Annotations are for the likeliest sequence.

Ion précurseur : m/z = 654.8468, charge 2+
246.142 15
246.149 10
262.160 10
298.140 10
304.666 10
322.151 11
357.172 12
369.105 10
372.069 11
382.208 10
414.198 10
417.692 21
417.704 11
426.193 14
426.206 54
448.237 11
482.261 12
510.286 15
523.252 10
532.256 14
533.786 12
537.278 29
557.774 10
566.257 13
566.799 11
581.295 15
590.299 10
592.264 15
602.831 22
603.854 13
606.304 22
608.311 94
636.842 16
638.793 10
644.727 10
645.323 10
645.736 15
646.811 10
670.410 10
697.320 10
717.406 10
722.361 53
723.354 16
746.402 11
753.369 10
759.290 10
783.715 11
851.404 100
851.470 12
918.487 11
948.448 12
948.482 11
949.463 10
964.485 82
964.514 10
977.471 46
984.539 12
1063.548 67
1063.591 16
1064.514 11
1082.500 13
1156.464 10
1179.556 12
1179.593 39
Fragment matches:
y2	246.14
b5	537.28
b6	608.31
b6^2	304.67
b7	722.36
b8	851.40
b8^2	426.21
b9	964.49
b10	1063.55
b6-H2O	590.30
b8-NH3^2	417.69
Proposed sequence: HGITQANELVNL, 99%
Chemical formula: C56H93N17O19
Calculated monoisotopic mass: 1307.6834 Da
Share of listed intensity explained: 44%
Bond coverage: 6 of 11
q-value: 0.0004
Neutral mass: 1307.679 Da

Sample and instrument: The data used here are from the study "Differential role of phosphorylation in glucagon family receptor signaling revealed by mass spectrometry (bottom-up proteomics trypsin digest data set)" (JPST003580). The sample was prepared from Homo sapiens. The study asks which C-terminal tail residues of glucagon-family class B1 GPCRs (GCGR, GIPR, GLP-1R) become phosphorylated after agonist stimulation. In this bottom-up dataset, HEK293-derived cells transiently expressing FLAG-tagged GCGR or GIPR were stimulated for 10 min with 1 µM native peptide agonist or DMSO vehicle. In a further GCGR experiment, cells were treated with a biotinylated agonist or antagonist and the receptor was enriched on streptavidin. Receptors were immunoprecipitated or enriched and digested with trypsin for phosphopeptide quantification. Protease for the digest: trypsin.